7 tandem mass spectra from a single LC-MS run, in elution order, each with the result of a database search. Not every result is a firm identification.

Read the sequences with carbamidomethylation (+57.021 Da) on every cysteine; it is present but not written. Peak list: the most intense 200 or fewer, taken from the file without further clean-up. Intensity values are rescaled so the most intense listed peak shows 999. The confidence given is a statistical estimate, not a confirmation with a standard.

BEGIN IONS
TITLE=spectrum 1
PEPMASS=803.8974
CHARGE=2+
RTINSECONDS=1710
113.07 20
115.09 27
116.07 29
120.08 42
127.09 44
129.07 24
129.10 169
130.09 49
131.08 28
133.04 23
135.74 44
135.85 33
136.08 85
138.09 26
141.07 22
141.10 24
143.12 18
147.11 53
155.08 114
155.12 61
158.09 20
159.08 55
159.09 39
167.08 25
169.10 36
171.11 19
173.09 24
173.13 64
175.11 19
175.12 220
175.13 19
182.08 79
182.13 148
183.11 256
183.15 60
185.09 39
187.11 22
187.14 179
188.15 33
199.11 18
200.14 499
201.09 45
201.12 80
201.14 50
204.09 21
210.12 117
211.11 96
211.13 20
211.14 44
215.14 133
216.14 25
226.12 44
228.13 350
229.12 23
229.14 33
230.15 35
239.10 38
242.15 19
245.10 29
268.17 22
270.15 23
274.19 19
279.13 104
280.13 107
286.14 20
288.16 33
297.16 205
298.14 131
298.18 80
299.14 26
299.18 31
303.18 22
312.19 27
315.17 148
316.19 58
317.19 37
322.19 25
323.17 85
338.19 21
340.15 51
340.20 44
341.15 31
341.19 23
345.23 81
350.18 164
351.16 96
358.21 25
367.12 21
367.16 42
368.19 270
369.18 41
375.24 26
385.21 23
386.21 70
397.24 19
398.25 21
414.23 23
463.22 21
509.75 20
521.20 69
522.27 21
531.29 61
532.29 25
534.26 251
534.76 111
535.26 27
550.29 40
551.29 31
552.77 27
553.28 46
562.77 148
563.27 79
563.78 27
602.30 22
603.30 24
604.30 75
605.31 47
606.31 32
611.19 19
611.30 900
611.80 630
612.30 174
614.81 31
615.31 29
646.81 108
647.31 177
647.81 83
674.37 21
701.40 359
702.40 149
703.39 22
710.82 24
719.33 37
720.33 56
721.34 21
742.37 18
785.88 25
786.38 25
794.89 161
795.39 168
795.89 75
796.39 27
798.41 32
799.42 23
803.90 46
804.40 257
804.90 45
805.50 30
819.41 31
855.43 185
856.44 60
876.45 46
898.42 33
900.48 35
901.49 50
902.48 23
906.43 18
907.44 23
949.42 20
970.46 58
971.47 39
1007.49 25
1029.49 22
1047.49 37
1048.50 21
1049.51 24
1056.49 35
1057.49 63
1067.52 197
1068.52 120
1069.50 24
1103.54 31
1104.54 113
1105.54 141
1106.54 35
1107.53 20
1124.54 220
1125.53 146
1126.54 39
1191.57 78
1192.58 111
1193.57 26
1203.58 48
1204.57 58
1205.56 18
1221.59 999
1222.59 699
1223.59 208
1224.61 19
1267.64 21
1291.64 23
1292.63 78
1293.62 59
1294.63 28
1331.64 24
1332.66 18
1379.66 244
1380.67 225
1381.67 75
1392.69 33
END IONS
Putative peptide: QVSAPGPDGD(-h2o)GLGEAVR (90%)
Explained peaks: 127.09 (PG-CO internal), 131.08 (SA-CO internal), 141.07 (SA-H2O internal), 141.10 (AP-CO internal), 143.12 (GL-CO internal), 155.08 (PG internal), 158.09 (y1-NH3), 159.08 (SA internal), 169.10 (AP internal), 171.11 (GL internal), 173.09 (EA-CO internal), 175.12 (y1), 187.11 (VS internal), 200.14 (a2), 201.09 (EA internal), 201.14 (a2 M+1), 210.12 (b2-H2O), 211.11 (b2-NH3), 211.13 (b2-H2O M+1), 226.12 (APG internal), 228.13 (b2), 229.14 (b2 M+1), 274.19 (y2), 297.16 (b3-H2O), 298.14 (b3-NH3), 299.14 (b3-NH3 M+1), 315.17 (b3), 323.17 (APGP internal), 345.23 (y3), 358.21 (a4), 367.12 (PDGD(-h2o) internal), 367.16 (PGPD internal), 368.19 (b4-H2O), 386.21 (b4), 521.20 (PGPDGD(-h2o) internal), 531.29 (y5), 532.29 (y5 M+1), 534.26 (y11++), 534.76 (y11++ M+1), 535.26 (y11++ M+2), 562.77 (y12++), 563.27 (y12++ M+1), 563.78 (y12++ M+2), 602.30 (y13-H2O++), 611.30 (y13++), 611.80 (y13++ M+1), 612.30 (y13++ M+2), 646.81 (y14++), 701.40 (y7), 702.40 (y7 M+1), 794.89 (p-H2O++), 795.39 (p-H2O++ M+1), 795.89 (p-H2O++ M+2), 798.41 (y8), 799.42 (y8 M+1), 803.90 (p++), 855.43 (y9), 856.44 (y9 M+1), 970.46 (y10), 971.47 (y10 M+1), 1049.51 (y11-H2O), 1067.52 (y11), 1068.52 (y11 M+1), 1124.54 (y12), 1125.53 (y12 M+1), 1126.54 (y12 M+2), 1203.58 (y13-H2O), 1204.57 (y13-NH3), 1221.59 (y13), 1222.59 (y13 M+1), 1223.59 (y13 M+2), 1292.63 (y14), 1379.66 (y15), 1380.67 (y15 M+1), 1381.67 (y15 M+2)

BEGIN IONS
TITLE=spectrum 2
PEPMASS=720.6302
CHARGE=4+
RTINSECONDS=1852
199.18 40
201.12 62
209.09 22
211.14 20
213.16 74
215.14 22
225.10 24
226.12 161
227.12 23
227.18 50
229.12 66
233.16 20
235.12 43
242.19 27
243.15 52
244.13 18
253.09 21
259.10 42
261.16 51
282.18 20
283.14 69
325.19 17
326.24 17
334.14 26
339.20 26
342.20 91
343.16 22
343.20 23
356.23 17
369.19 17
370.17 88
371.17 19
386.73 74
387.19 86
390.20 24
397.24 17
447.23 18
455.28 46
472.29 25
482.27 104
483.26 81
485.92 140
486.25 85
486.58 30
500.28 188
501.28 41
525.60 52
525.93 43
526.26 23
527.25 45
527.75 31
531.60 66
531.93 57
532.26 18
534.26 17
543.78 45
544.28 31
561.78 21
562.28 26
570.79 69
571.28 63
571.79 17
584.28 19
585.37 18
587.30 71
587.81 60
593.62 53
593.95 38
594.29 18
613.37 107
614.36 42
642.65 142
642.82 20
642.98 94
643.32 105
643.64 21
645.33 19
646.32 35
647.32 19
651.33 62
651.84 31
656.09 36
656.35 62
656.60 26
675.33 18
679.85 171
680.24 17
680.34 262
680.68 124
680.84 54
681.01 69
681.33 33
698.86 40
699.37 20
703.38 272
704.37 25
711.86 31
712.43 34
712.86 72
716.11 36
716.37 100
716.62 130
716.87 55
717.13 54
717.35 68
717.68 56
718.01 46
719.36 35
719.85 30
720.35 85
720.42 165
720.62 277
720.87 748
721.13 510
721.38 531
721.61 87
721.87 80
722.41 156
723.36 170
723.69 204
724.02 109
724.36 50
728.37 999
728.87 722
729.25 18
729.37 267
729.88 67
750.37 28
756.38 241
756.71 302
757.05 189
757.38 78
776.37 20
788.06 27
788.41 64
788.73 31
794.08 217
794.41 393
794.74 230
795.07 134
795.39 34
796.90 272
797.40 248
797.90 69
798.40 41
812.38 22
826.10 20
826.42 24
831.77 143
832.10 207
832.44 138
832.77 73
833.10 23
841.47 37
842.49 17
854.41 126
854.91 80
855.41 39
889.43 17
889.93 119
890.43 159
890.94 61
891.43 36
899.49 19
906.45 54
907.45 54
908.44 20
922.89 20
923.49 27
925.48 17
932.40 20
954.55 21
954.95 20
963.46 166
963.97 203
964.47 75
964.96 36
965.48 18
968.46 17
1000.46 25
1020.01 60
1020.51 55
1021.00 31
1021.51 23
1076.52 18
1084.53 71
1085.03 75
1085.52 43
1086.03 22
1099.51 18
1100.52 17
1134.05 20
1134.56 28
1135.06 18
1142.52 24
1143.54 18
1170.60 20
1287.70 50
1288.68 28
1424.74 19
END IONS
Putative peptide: SGNKLLVEIFADHPGQSGGAEAAGGGK(me3)GGR (75%)
Explained peaks: 199.18 (LL-CO internal), 201.12 (VE-CO internal), 213.16 (LV internal), 225.10 (DH-CO internal), 227.18 (LL internal), 229.12 (VE internal), 233.16 (IF-CO internal), 235.12 (HP internal), 242.19 (KL internal), 243.15 (NK internal), 253.09 (DH internal), 259.10 (b3), 261.16 (IF internal), 283.14 (PGQ internal), 326.24 (LLV internal), 334.14 (FAD internal), 342.20 (LVE internal), 343.16 (AEAA internal), 343.20 (LVE internal M+1), 356.23 (NKL internal), 369.19 (b4-H2O), 370.17 (b4-NH3), 371.17 (b4-NH3 M+1), 386.73 (y9++), 387.19 (b4), 447.23 (IFAD internal), 472.29 (a5), 482.27 (b5-H2O), 483.26 (b5-NH3), 485.92 (y17+++), 486.25 (y17+++ M+1), 500.28 (b5), 531.60 (y18+++), 531.93 (y18+++ M+1), 532.26 (y18+++ M+2), 543.78 (y13++), 544.28 (y13++ M+1), 585.37 (a6), 587.30 (y14++), 587.81 (y14++ M+1), 593.62 (y20+++), 593.95 (y20+++ M+1), 594.29 (y20+++ M+2), 613.37 (b6), 642.65 (y21+++), 642.82 (y15-NH3++), 642.98 (y21+++ M+1), 643.32 (y21+++ M+2), 651.33 (y15++), 651.84 (y15++ M+1), 679.85 (y16++), 680.34 (y22+++), 680.68 (y22+++ M+1), 681.01 (y22+++ M+2), 704.37 (b13-NH3++), 712.43 (b7), 716.11 (p-H2O++++), 716.37 (p-NH3++++), 716.62 (p-NH3++++ M+1), 716.87 (p-NH3++++ M+2), 720.62 (p++++), 723.36 (y23+++), 723.69 (y23+++ M+1), 724.02 (y23+++ M+2), 724.36 (y23+++ M+3), 728.37 (y17++), 728.87 (y17++ M+1), 729.37 (y17++ M+2), 729.88 (y17++ M+3), 756.38 (y24+++), 756.71 (y24+++ M+1), 757.05 (y24+++ M+2), 757.38 (y24+++ M+3), 788.73 (b25+++), 794.08 (y25+++), 794.41 (y25+++ M+1), 794.74 (y25+++ M+2), 795.07 (y25+++ M+3), 796.90 (y18++), 797.40 (y18++ M+1), 797.90 (y18++ M+2), 798.40 (y18++ M+3), 831.77 (y26+++), 832.10 (y26+++ M+1), 832.44 (y26+++ M+2), 832.77 (y26+++ M+3), 841.47 (b8), 854.41 (y19++), 854.91 (y19++ M+1), 889.93 (y20++), 890.43 (y20++ M+1), 890.94 (y20++ M+2), 954.55 (b9), 954.95 (y21-NH3++), 963.46 (y21++), 963.97 (y21++ M+1), 964.47 (y21++ M+2), 1020.01 (y22++), 1020.51 (y22++ M+1), 1084.53 (y23++), 1085.03 (y23++ M+1), 1134.05 (y24++), 1287.70 (b12), 1424.74 (b13)

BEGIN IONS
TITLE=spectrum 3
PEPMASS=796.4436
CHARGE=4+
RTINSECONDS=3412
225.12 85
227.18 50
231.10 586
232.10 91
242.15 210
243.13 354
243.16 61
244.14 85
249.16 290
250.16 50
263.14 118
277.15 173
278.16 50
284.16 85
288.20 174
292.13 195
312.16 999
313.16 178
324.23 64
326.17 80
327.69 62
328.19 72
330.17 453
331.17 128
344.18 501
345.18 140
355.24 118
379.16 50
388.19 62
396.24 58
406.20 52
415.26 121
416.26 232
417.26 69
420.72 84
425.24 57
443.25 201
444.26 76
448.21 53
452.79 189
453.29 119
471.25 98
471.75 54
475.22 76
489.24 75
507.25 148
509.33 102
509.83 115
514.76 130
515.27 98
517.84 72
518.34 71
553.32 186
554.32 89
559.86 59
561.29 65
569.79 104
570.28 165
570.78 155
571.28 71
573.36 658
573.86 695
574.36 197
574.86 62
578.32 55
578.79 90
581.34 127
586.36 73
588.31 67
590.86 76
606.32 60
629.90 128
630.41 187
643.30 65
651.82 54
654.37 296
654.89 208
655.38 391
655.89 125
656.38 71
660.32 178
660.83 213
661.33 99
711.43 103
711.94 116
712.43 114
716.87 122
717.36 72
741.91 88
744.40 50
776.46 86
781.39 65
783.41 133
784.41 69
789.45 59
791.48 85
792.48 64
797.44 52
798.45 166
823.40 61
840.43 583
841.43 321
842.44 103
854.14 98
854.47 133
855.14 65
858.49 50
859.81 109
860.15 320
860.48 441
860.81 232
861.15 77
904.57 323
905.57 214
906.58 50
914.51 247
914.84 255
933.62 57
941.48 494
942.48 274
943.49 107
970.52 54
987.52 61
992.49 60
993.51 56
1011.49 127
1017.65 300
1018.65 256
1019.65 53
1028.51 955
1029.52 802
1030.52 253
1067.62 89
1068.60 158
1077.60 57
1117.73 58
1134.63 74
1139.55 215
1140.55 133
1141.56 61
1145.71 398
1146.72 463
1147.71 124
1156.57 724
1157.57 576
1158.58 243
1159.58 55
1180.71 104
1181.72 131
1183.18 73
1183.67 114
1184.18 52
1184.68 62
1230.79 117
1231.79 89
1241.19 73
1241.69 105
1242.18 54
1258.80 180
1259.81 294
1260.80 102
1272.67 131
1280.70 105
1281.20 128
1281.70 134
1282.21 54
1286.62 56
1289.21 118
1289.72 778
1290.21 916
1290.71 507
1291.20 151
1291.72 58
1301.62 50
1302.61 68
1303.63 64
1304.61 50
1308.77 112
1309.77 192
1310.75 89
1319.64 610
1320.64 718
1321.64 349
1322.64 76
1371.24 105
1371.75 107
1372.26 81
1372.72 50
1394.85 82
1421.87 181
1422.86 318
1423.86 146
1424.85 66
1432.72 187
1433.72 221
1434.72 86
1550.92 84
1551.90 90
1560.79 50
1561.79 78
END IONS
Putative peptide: VTELYPN(deam)VLRPLLIQIYQSTGETHQIR (45%); else VTELYPNVLRPLLIQIYQSTGETHQIR at M+1 (45%)
Explained peaks (best match): 288.20 (y2), 312.16 (b3-H2O), 313.16 (b3-H2O M+1), 324.23 (PLL internal), 326.17 (TEL-H2O internal), 327.69 (y5++), 328.19 (N(deam)VL internal), 330.17 (b3), 331.17 (b3 M+1), 344.18 (TEL internal), 345.18 (TEL internal M+1), 355.24 (LIQ internal), 379.16 (YQS internal), 388.19 (ELY-H2O internal), 406.20 (ELY internal), 415.26 (a4), 416.26 (y3), 417.26 (y3 M+1), 420.72 (y7++), 425.24 (b4-H2O), 443.25 (b4), 444.26 (b4 M+1), 471.25 (y8++), 471.75 (y8++ M+1), 475.22 (YPN(deam)V internal), 489.24 (LYPN(deam) internal), 507.25 (TELY internal), 514.76 (y9++), 515.27 (y9++ M+1), 553.32 (y4), 554.32 (y4 M+1), 569.79 (y10-H2O++), 570.28 (y10-NH3++), 570.78 (y10-NH3++ M+1), 571.28 (y10-NH3++ M+2), 578.32 (a5), 578.79 (y10++), 581.34 (PN(deam)VLR internal), 588.31 (b5-H2O), 606.32 (b5), 654.37 (y5), 660.32 (y11++), 660.83 (y11++ M+1), 661.33 (y11++ M+2), 716.87 (y12++), 783.41 (y6), 784.41 (y6 M+1), 823.40 (y7-NH3), 840.43 (y7), 841.43 (y7 M+1), 842.44 (y7 M+2), 859.81 (y22+++), 860.15 (y22+++ M+1), 860.48 (y22+++ M+2), 860.81 (y22+++ M+3), 941.48 (y8), 942.48 (y8 M+1), 943.49 (y8 M+2), 1011.49 (y9-NH3), 1028.51 (y9), 1029.52 (y9 M+1), 1030.52 (y9 M+2), 1139.55 (y10-NH3), 1140.55 (y10-NH3 M+1), 1141.56 (y10-NH3 M+2), 1156.57 (y10), 1157.57 (y10 M+1), 1158.58 (y10 M+2), 1159.58 (y10 M+3), 1183.18 (y20++), 1280.70 (y22-NH3++), 1281.20 (y22-NH3++ M+1), 1281.70 (y22-NH3++ M+2), 1282.21 (y22-NH3++ M+3), 1289.21 (y22++), 1301.62 (y11-H2O), 1302.61 (y11-NH3), 1319.64 (y11), 1320.64 (y11 M+1), 1321.64 (y11 M+2), 1322.64 (y11 M+3), 1432.72 (y12), 1433.72 (y12 M+1), 1434.72 (y12 M+2), 1560.79 (y13), 1561.79 (y13 M+1)

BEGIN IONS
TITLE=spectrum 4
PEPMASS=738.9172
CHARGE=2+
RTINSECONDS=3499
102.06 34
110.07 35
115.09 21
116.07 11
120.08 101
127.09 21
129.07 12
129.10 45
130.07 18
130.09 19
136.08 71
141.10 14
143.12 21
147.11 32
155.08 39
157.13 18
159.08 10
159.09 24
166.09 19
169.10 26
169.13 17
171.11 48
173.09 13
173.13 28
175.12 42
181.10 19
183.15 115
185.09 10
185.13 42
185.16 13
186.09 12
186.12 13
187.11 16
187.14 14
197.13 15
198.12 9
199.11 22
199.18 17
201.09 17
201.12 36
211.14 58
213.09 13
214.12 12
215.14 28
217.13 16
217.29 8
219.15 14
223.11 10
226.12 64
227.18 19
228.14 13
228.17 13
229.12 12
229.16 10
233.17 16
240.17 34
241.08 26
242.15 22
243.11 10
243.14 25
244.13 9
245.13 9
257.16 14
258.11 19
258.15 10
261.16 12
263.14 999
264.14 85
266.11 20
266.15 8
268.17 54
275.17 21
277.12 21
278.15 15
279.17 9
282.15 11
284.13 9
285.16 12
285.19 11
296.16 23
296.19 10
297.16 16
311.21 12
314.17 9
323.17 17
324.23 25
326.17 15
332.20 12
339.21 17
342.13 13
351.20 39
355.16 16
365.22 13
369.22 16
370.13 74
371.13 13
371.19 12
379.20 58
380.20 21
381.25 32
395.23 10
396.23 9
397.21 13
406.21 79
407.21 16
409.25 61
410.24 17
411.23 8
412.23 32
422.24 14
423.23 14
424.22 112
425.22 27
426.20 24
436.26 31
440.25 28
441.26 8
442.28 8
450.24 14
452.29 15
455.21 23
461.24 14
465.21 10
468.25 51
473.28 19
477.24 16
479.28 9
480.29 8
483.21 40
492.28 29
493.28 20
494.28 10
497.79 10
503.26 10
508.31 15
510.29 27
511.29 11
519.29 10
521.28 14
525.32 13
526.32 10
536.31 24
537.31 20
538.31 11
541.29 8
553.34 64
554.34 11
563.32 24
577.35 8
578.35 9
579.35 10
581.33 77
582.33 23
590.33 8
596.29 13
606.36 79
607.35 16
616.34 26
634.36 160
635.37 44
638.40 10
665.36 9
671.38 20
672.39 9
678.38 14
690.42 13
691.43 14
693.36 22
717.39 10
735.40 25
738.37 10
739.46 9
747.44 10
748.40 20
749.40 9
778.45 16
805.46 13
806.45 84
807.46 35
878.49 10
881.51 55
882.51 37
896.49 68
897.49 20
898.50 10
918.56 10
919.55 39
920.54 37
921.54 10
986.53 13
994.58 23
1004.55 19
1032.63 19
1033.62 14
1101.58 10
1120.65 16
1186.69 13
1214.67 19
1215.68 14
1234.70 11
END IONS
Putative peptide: AEGPILPGAPTPIPF (99%)
Explained peaks: 102.06 (immonium E), 120.08 (immonium F), 166.09 (y1), 173.09 (a2), 201.09 (b2), 226.12 (PGA internal), 245.13 (y2-H2O), 258.11 (b3), 263.14 (y2), 264.14 (y2 M+1), 266.11 (EGP-H2O internal), 268.17 (GPI internal), 278.15 (PTP-H2O internal), 284.13 (EGP internal), 296.16 (PTP internal), 323.17 (PGAP internal), 324.23 (PIL internal), 339.21 (LPGA internal), 355.16 (b4), 381.25 (GPIL internal), 397.21 (EGPI internal), 409.25 (PTPI internal), 410.24 (PTPI internal M+1), 424.22 (PGAPT internal), 425.22 (PGAPT internal M+1), 440.25 (a5), 441.26 (a5 M+1), 450.24 (b5-H2O), 468.25 (b5), 473.28 (y4), 521.28 (PGAPTP internal), 553.34 (a6), 554.34 (a6 M+1), 563.32 (b6-H2O), 581.33 (b6), 671.38 (y6), 678.38 (b7), 717.39 (b8-H2O), 735.40 (b8), 778.45 (a9), 806.45 (b9), 807.46 (b9 M+1), 878.49 (y9-H2O), 896.49 (y9), 897.49 (y9 M+1), 986.53 (b11-H2O), 1004.55 (b11), 1101.58 (b12), 1186.69 (a13), 1214.67 (b13)

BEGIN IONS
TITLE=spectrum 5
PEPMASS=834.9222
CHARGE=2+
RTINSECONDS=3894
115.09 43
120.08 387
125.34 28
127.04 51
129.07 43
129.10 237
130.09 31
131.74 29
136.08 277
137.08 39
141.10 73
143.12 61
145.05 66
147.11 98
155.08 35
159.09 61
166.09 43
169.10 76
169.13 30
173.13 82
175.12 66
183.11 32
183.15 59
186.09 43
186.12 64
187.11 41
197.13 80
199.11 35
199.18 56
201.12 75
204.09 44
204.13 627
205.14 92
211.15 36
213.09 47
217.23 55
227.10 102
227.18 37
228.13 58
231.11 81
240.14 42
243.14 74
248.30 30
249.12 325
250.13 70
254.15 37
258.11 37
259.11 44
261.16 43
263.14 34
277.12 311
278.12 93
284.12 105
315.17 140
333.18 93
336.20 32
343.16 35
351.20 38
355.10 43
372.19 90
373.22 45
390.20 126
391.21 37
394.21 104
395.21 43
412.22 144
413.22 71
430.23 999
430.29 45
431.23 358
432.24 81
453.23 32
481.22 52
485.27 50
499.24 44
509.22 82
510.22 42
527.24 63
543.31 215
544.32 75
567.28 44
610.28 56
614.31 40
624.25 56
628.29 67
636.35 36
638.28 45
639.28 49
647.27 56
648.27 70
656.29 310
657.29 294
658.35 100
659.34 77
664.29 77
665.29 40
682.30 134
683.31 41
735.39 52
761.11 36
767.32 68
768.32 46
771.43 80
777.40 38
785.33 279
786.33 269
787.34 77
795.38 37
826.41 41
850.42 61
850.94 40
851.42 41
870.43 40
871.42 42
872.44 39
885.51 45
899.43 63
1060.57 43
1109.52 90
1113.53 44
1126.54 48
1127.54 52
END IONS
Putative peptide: EFLLEELLDLPEGK with an aluminium ion in place of three protons (+23.958 Da); the site is not settled (90%)
Explained peaks: 120.08 (immonium F), 129.10 (y1-H2O), 130.09 (y1-NH3), 147.11 (y1), 183.15 (LP-CO internal), 186.12 (y2-H2O), 187.11 (y2-NH3), 199.11 (PE-CO internal), 199.18 (LL-CO internal), 204.13 (y2), 205.14 (y2 M+1), 211.15 (LP internal), 227.10 (PE internal), 227.18 (LL internal), 243.14 (EL internal), 249.12 (a2), 250.13 (a2 M+1), 259.11 (b2-H2O), 261.16 (FL internal), 277.12 (b2), 278.12 (b2 M+1), 284.12 (PEG internal), 315.17 (y3-H2O), 333.18 (y3), 372.19 (b3-H2O), 390.20 (b3), 391.21 (b3 M+1), 412.22 (y4-H2O), 413.22 (y4-H2O M+1), 430.23 (y4), 431.23 (y4 M+1), 432.24 (y4 M+2), 485.27 (b4-H2O), 509.22 (LLE(al)E internal), 510.22 (LLE(al)E internal M+1), 527.24 (FLLE(al) internal), 543.31 (y5), 544.32 (y5 M+1), 628.29 (a5), 638.28 (b5-H2O), 656.29 (b5), 658.35 (y6), 767.32 (b6-H2O), 768.32 (b6-H2O M+1), 771.43 (y7), 785.33 (b6), 786.33 (b6 M+1), 787.34 (b6 M+2), 826.41 (p-NH3++), 1126.54 (b9), 1127.54 (b9 M+1)

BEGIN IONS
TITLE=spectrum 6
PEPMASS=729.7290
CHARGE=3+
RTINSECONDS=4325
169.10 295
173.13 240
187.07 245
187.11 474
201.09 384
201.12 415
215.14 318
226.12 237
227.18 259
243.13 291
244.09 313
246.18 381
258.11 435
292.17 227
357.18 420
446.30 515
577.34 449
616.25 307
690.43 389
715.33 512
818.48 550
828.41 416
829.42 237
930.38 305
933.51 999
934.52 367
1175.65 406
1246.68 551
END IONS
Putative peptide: NLELQAQEQESKWRTVVK at M+1 (40%)
Explained peaks: 173.13 (y3++), 215.14 (y4-NH3++), 246.18 (y2), 357.18 (b3), 446.30 (y4)

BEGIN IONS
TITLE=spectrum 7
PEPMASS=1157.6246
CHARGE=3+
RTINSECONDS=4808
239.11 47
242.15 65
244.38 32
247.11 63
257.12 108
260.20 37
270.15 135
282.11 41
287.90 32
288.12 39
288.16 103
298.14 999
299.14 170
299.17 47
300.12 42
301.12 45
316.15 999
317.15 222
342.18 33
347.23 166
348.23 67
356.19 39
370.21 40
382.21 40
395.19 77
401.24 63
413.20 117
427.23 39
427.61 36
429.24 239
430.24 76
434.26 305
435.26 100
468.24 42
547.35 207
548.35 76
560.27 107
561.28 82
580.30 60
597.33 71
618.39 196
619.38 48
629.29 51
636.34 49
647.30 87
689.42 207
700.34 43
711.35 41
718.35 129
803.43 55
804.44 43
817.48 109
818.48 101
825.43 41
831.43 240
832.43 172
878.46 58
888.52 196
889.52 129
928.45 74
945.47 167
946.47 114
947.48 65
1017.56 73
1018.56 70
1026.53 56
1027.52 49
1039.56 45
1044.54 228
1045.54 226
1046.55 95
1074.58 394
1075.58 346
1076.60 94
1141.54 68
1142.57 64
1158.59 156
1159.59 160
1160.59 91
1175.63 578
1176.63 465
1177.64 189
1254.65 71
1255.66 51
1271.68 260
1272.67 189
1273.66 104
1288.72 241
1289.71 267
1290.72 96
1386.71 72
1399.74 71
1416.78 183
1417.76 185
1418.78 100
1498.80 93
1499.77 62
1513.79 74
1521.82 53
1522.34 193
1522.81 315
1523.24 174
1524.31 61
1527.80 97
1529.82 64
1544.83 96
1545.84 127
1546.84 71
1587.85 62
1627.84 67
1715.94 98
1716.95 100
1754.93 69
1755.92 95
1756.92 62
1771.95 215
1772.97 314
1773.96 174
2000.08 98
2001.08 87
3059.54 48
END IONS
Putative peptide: DSIIPNSLFSALNVN(deam)IGGLQQLTGEAQAALSSIK (30%); else DSIIPN(deam)SLFSALNVNIGGLQQLTGEAQAALSSIK (25%); else DSIIPNSLFSALN(deam)VNIGGLQQLTGEAQAALSSIK (20%); else DSIIPNSLFSALNVNIGGLQQLTGEAQAALSSIK at M+1 (15%)
Explained peaks (best match): 242.15 (LQ internal), 257.12 (QQ internal), 260.20 (y2), 288.12 (TGE internal), 288.16 (a3), 298.14 (b3-H2O), 299.14 (b3-H2O M+1), 299.17 (ALN internal), 316.15 (b3), 317.15 (b3 M+1), 342.18 (AQAA internal), 347.23 (y3), 348.23 (y3 M+1), 356.19 (GGLQ internal), 370.21 (LQQ internal), 401.24 (a4), 427.23 (GLQQ internal), 429.24 (b4), 430.24 (b4 M+1), 434.26 (y4), 435.26 (y4 M+1), 547.35 (y5), 548.35 (y5 M+1), 618.39 (y6), 636.34 (y13-NH3++), 689.42 (y7), 817.48 (y8), 818.48 (y8 M+1), 888.52 (y9), 889.52 (y9 M+1), 1017.56 (y10), 1018.56 (y10 M+1), 1074.58 (y11), 1075.58 (y11 M+1), 1175.63 (y12), 1176.63 (y12 M+1), 1177.64 (y12 M+2), 1271.68 (y13-NH3), 1288.72 (y13), 1289.71 (y13 M+1), 1290.72 (y13 M+2), 1399.74 (y14-NH3), 1416.78 (y14), 1521.82 (y30++), 1527.80 (y15-NH3), 1544.83 (y15), 1545.84 (y15 M+1), 1546.84 (y15 M+2), 1754.93 (y18-NH3), 1755.92 (y18-NH3 M+1), 1756.92 (y18-NH3 M+2), 1771.95 (y18), 1772.97 (y18 M+1), 1773.96 (y18 M+2), 2000.08 (y20), 2001.08 (y20 M+1)

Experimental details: The sample: material: dried whole insect powder. Peptides were generated by digestion with trypsin. The peptides were measured on Q Exactive HF.